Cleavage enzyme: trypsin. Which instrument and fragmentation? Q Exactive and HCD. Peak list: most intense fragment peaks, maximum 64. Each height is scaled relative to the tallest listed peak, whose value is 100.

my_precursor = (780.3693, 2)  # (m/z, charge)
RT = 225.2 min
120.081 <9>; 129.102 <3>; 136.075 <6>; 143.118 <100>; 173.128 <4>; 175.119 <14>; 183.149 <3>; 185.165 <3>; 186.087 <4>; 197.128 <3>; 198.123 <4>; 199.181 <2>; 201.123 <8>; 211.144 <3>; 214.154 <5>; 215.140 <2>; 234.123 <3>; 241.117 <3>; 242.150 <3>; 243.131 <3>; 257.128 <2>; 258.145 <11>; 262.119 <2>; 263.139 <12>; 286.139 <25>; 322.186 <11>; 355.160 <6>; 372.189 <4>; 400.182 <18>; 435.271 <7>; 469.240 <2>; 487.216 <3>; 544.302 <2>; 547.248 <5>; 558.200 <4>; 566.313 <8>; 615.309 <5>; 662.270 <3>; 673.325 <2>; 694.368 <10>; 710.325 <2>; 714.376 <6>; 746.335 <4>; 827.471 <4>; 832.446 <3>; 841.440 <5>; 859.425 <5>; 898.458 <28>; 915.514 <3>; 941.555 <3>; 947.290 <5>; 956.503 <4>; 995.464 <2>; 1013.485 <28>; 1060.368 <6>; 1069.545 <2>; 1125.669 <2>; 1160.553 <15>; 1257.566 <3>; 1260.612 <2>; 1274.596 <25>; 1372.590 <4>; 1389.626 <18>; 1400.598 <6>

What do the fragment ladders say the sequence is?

Precursor at m/z 780.3693 and 2+, hence neutral mass 1558.724 Da.

y ladder, starting at 19.018 for water plus a proton, read from the C-terminus:
y1 175.119: +156.101 = R
y2 322.186: +147.067 = F
y3 435.271: +113.085 = L/I
y4 566.313: +131.042 = M
y5 694.368: +128.055 = Q
y6 841.440: +147.072 = F
y7 898.458: +57.018 = G
y8 1013.485: +115.027 = D
y9 1160.553: +147.068 = F
y10 1274.596: +114.043 = N
y11 1389.626: +115.030 = D
Taking the last y ion from MH+ leaves 170.11 = L/I with the terminal +57.02

b series, read from the N-terminus, starting from a proton (1.007):
b2 286.139: +285.132 = a gap (could be E + R, or V + W, in either order)
b3 400.182: +114.043 = N
b4 547.248: +147.066 = F

matched_peptide = [Carbamidomethyl]-LDNFDGFQMLFR; calculated_mass = 1558.724 Da. Telling L from I takes more than these masses.

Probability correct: 85%
Fragment ions: 175.119 y1 | 322.186 y2 | 435.271 y3 | 566.313 y4 | 694.368 y5 | 841.440 y6 | 898.458 y7 | 1013.485 y8 | 1160.553 y9 | 1274.596 y10 | 1389.626 y11 | 286.139 b2 | 400.182 b3 | 547.248 b4 | 1257.566 y10-NH3 | 1372.590 y11-NH3 | 143.118 a1 | 258.145 a2 | 372.189 a3 | 234.123 internal NF-CO | 262.119 internal NF | 120.081 imm F